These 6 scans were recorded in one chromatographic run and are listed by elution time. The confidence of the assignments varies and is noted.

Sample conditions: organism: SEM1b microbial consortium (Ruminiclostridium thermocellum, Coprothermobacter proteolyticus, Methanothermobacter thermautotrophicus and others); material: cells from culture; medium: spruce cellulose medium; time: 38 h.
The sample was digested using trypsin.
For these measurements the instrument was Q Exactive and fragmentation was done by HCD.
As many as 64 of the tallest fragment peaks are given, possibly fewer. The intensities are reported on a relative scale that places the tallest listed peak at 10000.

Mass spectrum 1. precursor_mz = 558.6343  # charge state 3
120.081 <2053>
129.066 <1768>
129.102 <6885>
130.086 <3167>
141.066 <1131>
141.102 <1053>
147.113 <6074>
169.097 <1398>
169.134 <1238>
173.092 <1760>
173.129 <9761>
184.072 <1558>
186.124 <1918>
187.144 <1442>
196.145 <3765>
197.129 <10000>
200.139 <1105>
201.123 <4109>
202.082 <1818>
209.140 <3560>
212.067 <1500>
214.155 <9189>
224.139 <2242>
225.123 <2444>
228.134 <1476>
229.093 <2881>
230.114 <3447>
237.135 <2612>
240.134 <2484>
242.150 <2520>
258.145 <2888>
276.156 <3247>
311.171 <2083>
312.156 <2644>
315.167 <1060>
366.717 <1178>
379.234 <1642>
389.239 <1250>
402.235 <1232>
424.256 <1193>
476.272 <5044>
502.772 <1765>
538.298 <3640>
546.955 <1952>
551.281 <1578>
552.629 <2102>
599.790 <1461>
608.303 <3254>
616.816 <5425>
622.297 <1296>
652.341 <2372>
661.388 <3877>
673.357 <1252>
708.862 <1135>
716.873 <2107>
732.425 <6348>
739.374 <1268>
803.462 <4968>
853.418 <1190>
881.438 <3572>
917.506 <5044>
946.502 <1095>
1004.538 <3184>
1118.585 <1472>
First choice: QLSLNNSNAAK[Carbamidomethyl]SIEK
Reliability: 0.90
Peak assignments:
120.081 <2053> (?)
129.066 <1768> (?)
129.102 <6885> (y1-H2O)
130.086 <3167> (y1-NH3)
141.066 <1131> (?)
141.102 <1053> (?)
147.113 <6074> (y1)
169.097 <1398> (?)
169.134 <1238> (?)
173.092 <1760> (?)
173.129 <9761> (int(LS-CO))
184.072 <1558> (int(NS-H2O))
186.124 <1918> (?)
187.144 <1442> (?)
196.145 <3765> (?)
197.129 <10000> (?)
200.139 <1105> (int(LN-CO))
201.123 <4109> (int(LS))
202.082 <1818> (int(NS))
209.140 <3560> (?)
212.067 <1500> (?)
214.155 <9189> (a2)
224.139 <2242> (b2-H2O)
225.123 <2444> (b2-NH3)
228.134 <1476> (int(LN))
229.093 <2881> (int(NN))
230.114 <3447> (?)
237.135 <2612> (?)
240.134 <2484> (?)
242.150 <2520> (b2)
258.145 <2888> (y2-H2O)
276.156 <3247> (y2)
311.171 <2083> (b3-H2O)
312.156 <2644> (b3-NH3)
315.167 <1060> (int(SLN))
366.717 <1178> (y6++)
379.234 <1642> (?)
389.239 <1250> (y3)
402.235 <1232> (y7++)
424.256 <1193> (b4-H2O)
476.272 <5044> (y4)
502.772 <1765> (y9++)
538.298 <3640> (b5-H2O)
546.955 <1952> (?)
551.281 <1578> (y10-NH3++)
552.629 <2102> (parent-H2O+++)
599.790 <1461> (?)
608.303 <3254> (y11-NH3++)
616.816 <5425> (y11++)
622.297 <1296> (?)
652.341 <2372> (b6-H2O)
661.388 <3877> (y5)
673.357 <1252> (y12++)
708.862 <1135> (?)
716.873 <2107> (y13++)
732.425 <6348> (y6)
739.374 <1268> (b7-H2O)
803.462 <4968> (y7)
853.418 <1190> (b8-H2O)
881.438 <3572> (?)
917.506 <5044> (y8)
946.502 <1095> (?)
1004.538 <3184> (y9)
1118.585 <1472> (y10)

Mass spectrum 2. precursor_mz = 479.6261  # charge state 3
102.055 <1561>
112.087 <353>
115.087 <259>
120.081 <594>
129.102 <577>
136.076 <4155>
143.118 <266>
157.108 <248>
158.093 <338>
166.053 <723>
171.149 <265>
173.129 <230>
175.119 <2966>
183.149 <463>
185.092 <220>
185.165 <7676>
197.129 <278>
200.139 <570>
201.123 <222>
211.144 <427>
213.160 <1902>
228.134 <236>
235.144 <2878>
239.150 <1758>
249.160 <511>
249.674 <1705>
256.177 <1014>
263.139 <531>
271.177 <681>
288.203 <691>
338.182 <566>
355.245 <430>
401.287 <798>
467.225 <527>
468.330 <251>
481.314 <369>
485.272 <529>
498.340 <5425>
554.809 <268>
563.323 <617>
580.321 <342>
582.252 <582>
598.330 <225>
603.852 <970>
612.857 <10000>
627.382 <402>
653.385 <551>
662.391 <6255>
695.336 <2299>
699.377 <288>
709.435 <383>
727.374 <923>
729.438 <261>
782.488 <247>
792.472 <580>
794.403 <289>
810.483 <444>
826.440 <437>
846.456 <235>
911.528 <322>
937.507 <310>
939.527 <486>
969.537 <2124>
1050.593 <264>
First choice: IVVRPSGTEPLLR
Reliability: 0.75
Peak assignments:
102.055 <1561> (immonium E)
112.087 <353> (immonium R-NH3)
115.087 <259> (?)
120.081 <594> (?)
129.102 <577> (?)
136.076 <4155> (?)
143.118 <266> (?)
157.108 <248> (y1-H2O)
158.093 <338> (y1-NH3)
166.053 <723> (?)
171.149 <265> (?)
173.129 <230> (?)
175.119 <2966> (y1)
183.149 <463> (int(PL-CO))
185.092 <220> (int(PS))
185.165 <7676> (a2)
197.129 <278> (?)
200.139 <570> (?)
201.123 <222> (?)
211.144 <427> (int(PL))
213.160 <1902> (b2)
228.134 <236> (?)
235.144 <2878> (?)
239.150 <1758> (?)
249.160 <511> (?)
249.674 <1705> (y4++)
256.177 <1014> (int(VR))
263.139 <531> (?)
271.177 <681> (y2-NH3)
288.203 <691> (y2)
338.182 <566> (?)
355.245 <430> (int(VVR))
401.287 <798> (y3)
467.225 <527> (?)
468.330 <251> (b4)
481.314 <369> (y4-NH3)
485.272 <529> (y9++)
498.340 <5425> (y4)
554.809 <268> (y10-NH3++)
563.323 <617> (y10++)
580.321 <342> (?)
582.252 <582> (?)
598.330 <225> (?)
603.852 <970> (y11-H2O++)
612.857 <10000> (y11++)
627.382 <402> (y5)
653.385 <551> (y12-H2O++)
662.391 <6255> (y12++)
695.336 <2299> (?)
699.377 <288> (?)
709.435 <383> (b7)
727.374 <923> (?)
729.438 <261> (?)
782.488 <247> (a8)
792.472 <580> (b8-H2O)
794.403 <289> (?)
810.483 <444> (b8)
826.440 <437> (?)
846.456 <235> (?)
911.528 <322> (a9)
937.507 <310> (?)
939.527 <486> (b9)
969.537 <2124> (y9)
1050.593 <264> (?)

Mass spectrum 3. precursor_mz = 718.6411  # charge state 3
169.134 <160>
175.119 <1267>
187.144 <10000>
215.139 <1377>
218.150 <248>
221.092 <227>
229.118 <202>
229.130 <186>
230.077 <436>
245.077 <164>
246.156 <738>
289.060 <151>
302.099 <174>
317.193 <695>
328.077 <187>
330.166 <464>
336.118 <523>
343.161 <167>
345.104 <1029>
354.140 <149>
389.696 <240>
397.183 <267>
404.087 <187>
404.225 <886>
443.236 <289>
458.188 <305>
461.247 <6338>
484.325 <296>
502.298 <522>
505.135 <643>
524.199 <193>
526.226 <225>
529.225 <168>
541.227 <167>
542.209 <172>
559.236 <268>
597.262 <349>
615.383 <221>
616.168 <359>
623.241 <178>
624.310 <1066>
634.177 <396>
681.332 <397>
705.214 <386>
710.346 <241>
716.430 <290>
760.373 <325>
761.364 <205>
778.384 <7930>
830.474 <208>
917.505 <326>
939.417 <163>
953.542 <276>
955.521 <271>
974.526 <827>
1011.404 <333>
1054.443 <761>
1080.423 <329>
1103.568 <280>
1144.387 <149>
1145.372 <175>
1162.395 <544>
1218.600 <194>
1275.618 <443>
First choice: TIDNDLAETDHC[Trioxidation]PGYGSAAR
Reliability: 0.80
Peak assignments:
169.134 <160> (?)
175.119 <1267> (y1)
187.144 <10000> (a2)
215.139 <1377> (b2)
218.150 <248> (?)
221.092 <227> (int(GY))
229.118 <202> (int(ID))
229.130 <186> (y2-NH3)
230.077 <436> (int(DN))
245.077 <164> (?)
246.156 <738> (y2)
289.060 <151> (int(HC[Trioxidation]))
302.099 <174> (?)
317.193 <695> (y3)
328.077 <187> (?)
330.166 <464> (b3)
336.118 <523> (?)
343.161 <167> (int(IDN))
345.104 <1029> (int(DND))
354.140 <149> (int(TDH))
389.696 <240> (y8++)
397.183 <267> (?)
404.087 <187> (int(DHC[Trioxidation]))
404.225 <886> (y4)
443.236 <289> (y5-H2O)
458.188 <305> (int(IDND))
461.247 <6338> (y5)
484.325 <296> (?)
502.298 <522> (?)
505.135 <643> (int(TDHC[Trioxidation]))
524.199 <193> (?)
526.226 <225> (?)
529.225 <168> (?)
541.227 <167> (b5-H2O)
542.209 <172> (b5-NH3)
559.236 <268> (b5)
597.262 <349> (?)
615.383 <221> (?)
616.168 <359> (?)
623.241 <178> (?)
624.310 <1066> (y6)
634.177 <396> (?)
681.332 <397> (y7)
705.214 <386> (?)
710.346 <241> (?)
716.430 <290> (?)
760.373 <325> (y8-H2O)
761.364 <205> (y8-NH3)
778.384 <7930> (y8)
830.474 <208> (?)
917.505 <326> (?)
939.417 <163> (?)
953.542 <276> (?)
955.521 <271> (?)
974.526 <827> (?)
1011.404 <333> (?)
1054.443 <761> (?)
1080.423 <329> (?)
1103.568 <280> (?)
1144.387 <149> (?)
1145.372 <175> (?)
1162.395 <544> (?)
1218.600 <194> (?)
1275.618 <443> (?)

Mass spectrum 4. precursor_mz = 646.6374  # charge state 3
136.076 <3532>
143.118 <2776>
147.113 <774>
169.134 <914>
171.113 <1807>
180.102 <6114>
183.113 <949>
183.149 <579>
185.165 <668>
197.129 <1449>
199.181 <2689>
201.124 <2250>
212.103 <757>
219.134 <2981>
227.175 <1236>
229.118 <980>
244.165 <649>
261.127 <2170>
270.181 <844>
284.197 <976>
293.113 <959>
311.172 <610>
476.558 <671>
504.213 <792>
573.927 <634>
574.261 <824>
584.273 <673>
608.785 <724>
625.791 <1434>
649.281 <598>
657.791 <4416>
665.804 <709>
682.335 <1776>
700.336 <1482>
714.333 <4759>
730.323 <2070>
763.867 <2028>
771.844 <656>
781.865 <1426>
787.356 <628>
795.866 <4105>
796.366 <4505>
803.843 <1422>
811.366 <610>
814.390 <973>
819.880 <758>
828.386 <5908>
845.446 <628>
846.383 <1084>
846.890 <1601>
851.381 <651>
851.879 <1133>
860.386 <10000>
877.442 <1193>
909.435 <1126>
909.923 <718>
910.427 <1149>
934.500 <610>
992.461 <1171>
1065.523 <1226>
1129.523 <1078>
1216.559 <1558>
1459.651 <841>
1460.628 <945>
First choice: LM[Oxidation]NESHDSLRDLYEVT
Reliability: 0.90
Peak assignments:
136.076 <3532> (immonium Y)
143.118 <2776> (?)
147.113 <774> (?)
169.134 <914> (?)
171.113 <1807> (?)
180.102 <6114> (?)
183.113 <949> (?)
183.149 <579> (?)
185.165 <668> (?)
197.129 <1449> (b2-CH4SO)
199.181 <2689> (?)
201.124 <2250> (y2-H2O)
212.103 <757> (?)
219.134 <2981> (y2)
227.175 <1236> (?)
229.118 <980> (?)
244.165 <649> (?)
261.127 <2170> (b2)
270.181 <844> (?)
284.197 <976> (?)
293.113 <959> (?)
311.172 <610> (b3-CH4SO)
476.558 <671> (?)
504.213 <792> (b4)
573.927 <634> (?)
574.261 <824> (?)
584.273 <673> (?)
608.785 <724> (?)
625.791 <1434> (?)
649.281 <598> (b11-NH3++)
657.791 <4416> (b11++)
665.804 <709> (?)
682.335 <1776> (?)
700.336 <1482> (?)
714.333 <4759> (b12++)
730.323 <2070> (?)
763.867 <2028> (?)
771.844 <656> (?)
781.865 <1426> (?)
787.356 <628> (b13-NH3++)
795.866 <4105> (b13++)
796.366 <4505> (b13++ 13C)
803.843 <1422> (?)
811.366 <610> (?)
814.390 <973> (?)
819.880 <758> (?)
828.386 <5908> (?)
845.446 <628> (?)
846.383 <1084> (?)
846.890 <1601> (?)
851.381 <651> (b14-H2O++)
851.879 <1133> (b14-NH3++)
860.386 <10000> (b14++)
877.442 <1193> (y7-H2O)
909.435 <1126> (?)
909.923 <718> (b15++)
910.427 <1149> (b15++ 13C)
934.500 <610> (?)
992.461 <1171> (?)
1065.523 <1226> (?)
1129.523 <1078> (?)
1216.559 <1558> (?)
1459.651 <841> (?)
1460.628 <945> (?)

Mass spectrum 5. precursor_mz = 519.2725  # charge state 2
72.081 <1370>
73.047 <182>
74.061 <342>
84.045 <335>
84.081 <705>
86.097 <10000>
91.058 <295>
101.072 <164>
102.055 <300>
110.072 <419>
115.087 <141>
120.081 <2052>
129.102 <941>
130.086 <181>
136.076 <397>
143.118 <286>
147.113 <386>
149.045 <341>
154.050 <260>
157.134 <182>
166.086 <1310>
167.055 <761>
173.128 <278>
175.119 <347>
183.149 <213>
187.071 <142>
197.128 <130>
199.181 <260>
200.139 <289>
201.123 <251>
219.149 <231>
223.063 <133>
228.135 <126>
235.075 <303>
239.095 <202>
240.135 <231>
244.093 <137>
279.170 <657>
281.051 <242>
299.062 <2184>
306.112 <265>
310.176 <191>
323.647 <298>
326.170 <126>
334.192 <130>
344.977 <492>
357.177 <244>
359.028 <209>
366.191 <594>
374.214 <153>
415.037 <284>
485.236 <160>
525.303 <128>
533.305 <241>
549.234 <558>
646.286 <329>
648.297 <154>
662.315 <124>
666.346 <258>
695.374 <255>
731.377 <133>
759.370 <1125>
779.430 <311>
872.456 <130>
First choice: SM[Oxidation]AKDPIIF
Reliability: 0.99
Peak assignments:
72.081 <1370> (?)
73.047 <182> (?)
74.061 <342> (?)
84.045 <335> (?)
84.081 <705> (immonium K-NH3)
86.097 <10000> (immonium L/I)
91.058 <295> (?)
101.072 <164> (?)
102.055 <300> (?)
110.072 <419> (?)
115.087 <141> (?)
120.081 <2052> (immonium F)
129.102 <941> (?)
130.086 <181> (?)
136.076 <397> (?)
143.118 <286> (?)
147.113 <386> (?)
149.045 <341> (?)
154.050 <260> (?)
157.134 <182> (?)
166.086 <1310> (y1)
167.055 <761> (?)
173.128 <278> (?)
175.119 <347> (?)
183.149 <213> (?)
187.071 <142> (?)
197.128 <130> (?)
199.181 <260> (?)
200.139 <289> (int(AK))
201.123 <251> (?)
219.149 <231> (?)
223.063 <133> (?)
228.135 <126> (?)
235.075 <303> (b2)
239.095 <202> (?)
240.135 <231> (?)
244.093 <137> (?)
279.170 <657> (y2)
281.051 <242> (?)
299.062 <2184> (?)
306.112 <265> (b3)
310.176 <191> (?)
323.647 <298> (b6++)
326.170 <126> (int(DPI))
334.192 <130> (?)
344.977 <492> (?)
357.177 <244> (?)
359.028 <209> (?)
366.191 <594> (?)
374.214 <153> (?)
415.037 <284> (?)
485.236 <160> (b5-CH4SO)
525.303 <128> (?)
533.305 <241> (?)
549.234 <558> (b5)
646.286 <329> (b6)
648.297 <154> (?)
662.315 <124> (?)
666.346 <258> (?)
695.374 <255> (b7-CH4SO)
731.377 <133> (a7)
759.370 <1125> (b7)
779.430 <311> (?)
872.456 <130> (b8)

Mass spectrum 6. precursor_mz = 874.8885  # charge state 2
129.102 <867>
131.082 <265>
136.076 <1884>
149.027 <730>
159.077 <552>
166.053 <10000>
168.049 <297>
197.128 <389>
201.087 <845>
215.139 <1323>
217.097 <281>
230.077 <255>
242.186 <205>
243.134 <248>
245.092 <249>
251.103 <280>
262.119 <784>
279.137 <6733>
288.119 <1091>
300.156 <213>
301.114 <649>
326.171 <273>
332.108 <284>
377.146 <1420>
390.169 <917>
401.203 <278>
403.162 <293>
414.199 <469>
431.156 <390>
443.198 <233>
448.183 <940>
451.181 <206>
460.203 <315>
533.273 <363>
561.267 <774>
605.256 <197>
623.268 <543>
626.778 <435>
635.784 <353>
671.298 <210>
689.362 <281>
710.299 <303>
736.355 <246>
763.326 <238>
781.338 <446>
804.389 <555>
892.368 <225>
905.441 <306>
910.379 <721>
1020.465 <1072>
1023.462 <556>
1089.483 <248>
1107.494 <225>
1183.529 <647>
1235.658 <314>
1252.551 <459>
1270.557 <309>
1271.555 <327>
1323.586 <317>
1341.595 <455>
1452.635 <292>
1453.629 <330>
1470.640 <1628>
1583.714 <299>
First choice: FNDALKDTDYSAEIM[Oxidation]
Reliability: 0.99
Peak assignments:
129.102 <867> (?)
131.082 <265> (int(SA-CO))
136.076 <1884> (immonium Y)
149.027 <730> (?)
159.077 <552> (int(SA))
166.053 <10000> (y1)
168.049 <297> (?)
197.128 <389> (?)
201.087 <845> (int(AE))
215.139 <1323> (y2-CH4SO)
217.097 <281> (?)
230.077 <255> (int(ND))
242.186 <205> (int(LK))
243.134 <248> (int(EI))
245.092 <249> (b2-NH3)
251.103 <280> (int(YS))
262.119 <784> (b2)
279.137 <6733> (y2)
288.119 <1091> (int(SAE))
300.156 <213> (int(DAL))
301.114 <649> (int(NDA))
326.171 <273> (?)
332.108 <284> (int(DTD))
377.146 <1420> (b3)
390.169 <917> (y3-H2O)
401.203 <278> (int(SAEI))
403.162 <293> (?)
414.199 <469> (int(NDAL))
431.156 <390> (b4-NH3)
443.198 <233> (?)
448.183 <940> (b4)
451.181 <206> (int(YSAE))
460.203 <315> (int(KDTD))
533.273 <363> (a5)
561.267 <774> (b5)
605.256 <197> (?)
623.268 <543> (?)
626.778 <435> (b11-H2O++)
635.784 <353> (b11++)
671.298 <210> (b12++)
689.362 <281> (b6)
710.299 <303> (?)
736.355 <246> (?)
763.326 <238> (?)
781.338 <446> (?)
804.389 <555> (b7)
892.368 <225> (?)
905.441 <306> (b8)
910.379 <721> (?)
1020.465 <1072> (b9)
1023.462 <556> (?)
1089.483 <248> (?)
1107.494 <225> (?)
1183.529 <647> (b10)
1235.658 <314> (?)
1252.551 <459> (b11-H2O)
1270.557 <309> (b11)
1271.555 <327> (b11 13C)
1323.586 <317> (b12-H2O)
1341.595 <455> (b12)
1452.635 <292> (b13-H2O)
1453.629 <330> (b13-H2O 13C)
1470.640 <1628> (b13)
1583.714 <299> (b14)